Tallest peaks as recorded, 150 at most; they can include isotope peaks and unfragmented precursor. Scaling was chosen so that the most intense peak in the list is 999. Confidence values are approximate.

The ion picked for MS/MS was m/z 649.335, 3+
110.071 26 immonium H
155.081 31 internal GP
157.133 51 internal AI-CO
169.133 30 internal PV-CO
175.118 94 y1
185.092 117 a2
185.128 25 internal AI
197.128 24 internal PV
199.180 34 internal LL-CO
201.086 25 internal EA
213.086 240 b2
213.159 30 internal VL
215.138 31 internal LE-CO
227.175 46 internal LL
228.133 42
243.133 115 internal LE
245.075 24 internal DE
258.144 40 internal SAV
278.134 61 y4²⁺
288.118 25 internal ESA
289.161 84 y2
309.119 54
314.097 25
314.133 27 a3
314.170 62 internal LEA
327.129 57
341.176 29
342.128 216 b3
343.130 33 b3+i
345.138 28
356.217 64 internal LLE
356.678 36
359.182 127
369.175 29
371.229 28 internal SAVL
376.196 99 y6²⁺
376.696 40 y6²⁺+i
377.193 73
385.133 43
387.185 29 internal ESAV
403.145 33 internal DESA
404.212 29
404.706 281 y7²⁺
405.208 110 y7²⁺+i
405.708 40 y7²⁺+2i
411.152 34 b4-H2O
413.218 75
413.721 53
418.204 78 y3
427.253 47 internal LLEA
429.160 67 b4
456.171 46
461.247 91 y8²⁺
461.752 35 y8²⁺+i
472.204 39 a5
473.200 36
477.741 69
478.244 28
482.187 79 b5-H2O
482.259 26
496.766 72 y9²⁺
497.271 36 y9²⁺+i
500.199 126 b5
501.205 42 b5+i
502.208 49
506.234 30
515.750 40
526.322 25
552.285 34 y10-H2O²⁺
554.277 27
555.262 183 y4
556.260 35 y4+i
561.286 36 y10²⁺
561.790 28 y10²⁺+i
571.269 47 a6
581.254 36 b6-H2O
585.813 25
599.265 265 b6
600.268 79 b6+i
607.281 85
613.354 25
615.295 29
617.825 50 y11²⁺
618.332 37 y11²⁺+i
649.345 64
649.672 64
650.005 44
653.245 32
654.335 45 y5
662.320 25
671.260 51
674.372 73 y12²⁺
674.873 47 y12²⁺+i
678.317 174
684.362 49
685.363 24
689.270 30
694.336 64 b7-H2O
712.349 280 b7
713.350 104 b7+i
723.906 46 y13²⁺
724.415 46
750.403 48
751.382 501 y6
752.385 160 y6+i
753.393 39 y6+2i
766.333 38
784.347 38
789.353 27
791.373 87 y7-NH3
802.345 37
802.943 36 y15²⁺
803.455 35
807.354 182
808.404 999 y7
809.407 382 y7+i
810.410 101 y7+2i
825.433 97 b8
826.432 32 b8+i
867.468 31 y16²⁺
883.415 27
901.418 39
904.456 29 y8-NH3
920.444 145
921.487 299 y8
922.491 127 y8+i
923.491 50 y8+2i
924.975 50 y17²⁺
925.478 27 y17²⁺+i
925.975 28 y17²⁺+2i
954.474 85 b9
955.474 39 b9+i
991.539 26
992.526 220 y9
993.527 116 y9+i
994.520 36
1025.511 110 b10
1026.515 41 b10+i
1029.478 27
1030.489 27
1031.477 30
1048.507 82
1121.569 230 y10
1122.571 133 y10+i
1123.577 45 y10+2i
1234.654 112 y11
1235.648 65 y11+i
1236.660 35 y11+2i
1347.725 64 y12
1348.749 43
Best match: PDESAVLLEAIGPVHQ[+0.9840]NR, 90% / PDESAVLLEAIGPVHQN[+0.9840]R, 5%
The site of the modification is ambiguous.
Modifications: deamidation on Q16 | Protein: Phostensin (PPP1R18, Q6NYC8) | Protein's organism: Homo sapiens | Precursor neutral mass: 1944.983 Da | Order taken from the database: none

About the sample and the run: Material from Homo sapiens was analysed. Precursors were fragmented using HCD.